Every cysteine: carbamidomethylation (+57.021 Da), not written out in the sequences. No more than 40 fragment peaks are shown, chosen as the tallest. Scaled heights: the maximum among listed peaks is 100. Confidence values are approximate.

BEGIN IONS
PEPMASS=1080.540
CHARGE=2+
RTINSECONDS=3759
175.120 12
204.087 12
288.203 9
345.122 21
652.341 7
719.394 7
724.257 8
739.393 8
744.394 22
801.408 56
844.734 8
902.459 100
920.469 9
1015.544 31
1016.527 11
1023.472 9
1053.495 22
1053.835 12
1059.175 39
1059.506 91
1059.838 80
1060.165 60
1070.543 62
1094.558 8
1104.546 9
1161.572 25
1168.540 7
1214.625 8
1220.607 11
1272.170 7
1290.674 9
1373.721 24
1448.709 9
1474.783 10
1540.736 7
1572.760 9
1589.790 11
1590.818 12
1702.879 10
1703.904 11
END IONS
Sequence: [Acetyl]-CAAILDTGTSLITGPTEEIR
Estimated probability: 90%
Modifications: acetylation on the N-terminus | Formula: C91H154N24O34S | Theoretical neutral mass: 2159.0780 Da | Explained intensity: 36% | Organism: Homo sapiens | Measured neutral mass: 2159.065 Da | Stretches of unproven order: C1-A3, G8-L11, P15-E18
Assigned peaks: 175.120: y1 | 288.203: y2 | 345.122: b3 | 744.394: y6 | 801.408: y7 | 902.459: y8 | 1015.544: y9 | 1373.721: y13 | 1474.783: y14 | 1572.760: y15-NH3 | 1589.790: y15 | 1702.879: y16

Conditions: The origin of the sample is Homo sapiens. Fragmented by HCD.